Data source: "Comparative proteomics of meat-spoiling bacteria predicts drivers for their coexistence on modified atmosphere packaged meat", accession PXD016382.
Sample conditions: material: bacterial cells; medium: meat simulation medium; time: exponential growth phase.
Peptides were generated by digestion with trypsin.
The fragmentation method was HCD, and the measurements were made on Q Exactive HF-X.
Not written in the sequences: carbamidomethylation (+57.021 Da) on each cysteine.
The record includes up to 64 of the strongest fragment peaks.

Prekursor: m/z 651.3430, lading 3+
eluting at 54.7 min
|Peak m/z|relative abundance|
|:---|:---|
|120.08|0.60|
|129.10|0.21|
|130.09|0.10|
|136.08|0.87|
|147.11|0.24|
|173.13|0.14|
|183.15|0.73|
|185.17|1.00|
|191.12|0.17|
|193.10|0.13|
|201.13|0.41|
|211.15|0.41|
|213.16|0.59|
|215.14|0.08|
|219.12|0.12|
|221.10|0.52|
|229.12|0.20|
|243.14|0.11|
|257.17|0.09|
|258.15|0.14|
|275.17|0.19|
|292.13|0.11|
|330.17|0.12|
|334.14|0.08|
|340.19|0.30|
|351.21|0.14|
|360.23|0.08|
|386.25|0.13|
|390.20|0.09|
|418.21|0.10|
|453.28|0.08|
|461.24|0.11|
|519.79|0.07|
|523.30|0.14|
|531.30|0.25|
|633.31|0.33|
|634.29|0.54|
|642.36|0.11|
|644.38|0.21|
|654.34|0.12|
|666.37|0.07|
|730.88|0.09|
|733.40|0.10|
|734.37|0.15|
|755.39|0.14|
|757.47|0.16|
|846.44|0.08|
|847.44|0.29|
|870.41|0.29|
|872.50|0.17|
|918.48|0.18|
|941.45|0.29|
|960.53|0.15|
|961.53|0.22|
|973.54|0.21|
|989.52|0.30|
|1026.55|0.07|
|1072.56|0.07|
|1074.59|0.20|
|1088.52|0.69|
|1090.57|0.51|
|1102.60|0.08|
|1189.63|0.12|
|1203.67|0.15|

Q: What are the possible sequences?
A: {"YGASLEAASIAALTHDYAK": "90%"}

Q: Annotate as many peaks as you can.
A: y1-H2O+ = 129.10, y1-NH3+ = 130.09, imm(Y) = 136.08, y1+ = 147.11, a2+ = 193.10, y2-NH3+ = 201.13, b2+ = 221.10, b3+ = 292.13, y5+ = 633.31, y13++ = 666.37, y14++ = 730.88, y7+ = 847.44, y8+ = 918.48, y9+ = 989.52, y10+ = 1102.60, y11+ = 1189.63
Likely also present: DLTTDLIINER (2+, m/z 651.86): b2+ = 229.12, b3+ = 330.17, y3+ = 418.21, y4+ = 531.30, y5+ = 644.38, y6+ = 757.47, y7+ = 872.50, y8+ = 973.54, y9+ = 1074.59